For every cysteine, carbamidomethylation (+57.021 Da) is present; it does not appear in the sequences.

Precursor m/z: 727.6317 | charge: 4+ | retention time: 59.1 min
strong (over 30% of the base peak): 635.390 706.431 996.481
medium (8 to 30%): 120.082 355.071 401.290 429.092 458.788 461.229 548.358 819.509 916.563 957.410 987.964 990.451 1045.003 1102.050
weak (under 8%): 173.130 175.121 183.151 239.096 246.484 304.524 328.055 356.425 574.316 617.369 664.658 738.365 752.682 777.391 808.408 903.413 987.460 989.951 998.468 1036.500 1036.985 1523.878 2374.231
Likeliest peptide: SVHHIFSVQENNHLSFDPLASFILR - 0.90
Mods: none
Mass error: +5.1 ppm
Share of listed intensity explained: 71%
Backbone bonds with an ion: 10 of 24
From protein: Transmembrane protein 62 (TMEM62, Q0P6H9)
Observed mass: 2906.498 Da
Order not fixed by the main ion series: S1-H4, F6-S7, V8-D17
Fragment matches: 120.082 -> Imm-F | 175.121 -> y1 | 401.290 -> y3 | 458.788 -> y8^2 | 461.229 -> b4 | 548.358 -> y4 | 574.316 -> b5 | 635.390 -> y5 | 664.658 -> b17^3 | 706.431 -> y6 | 808.408 -> b7 | 819.509 -> y7 | 916.563 -> y8 | 987.460 -> b17-H2O^2 | 987.964 -> b17-NH3^2 | 996.481 -> b17^2 | 1036.500 -> b18-NH3^2 | 1045.003 -> b18^2

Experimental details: This one is from Homo sapiens. The digest was prepared with trypsin. These are HCD spectra.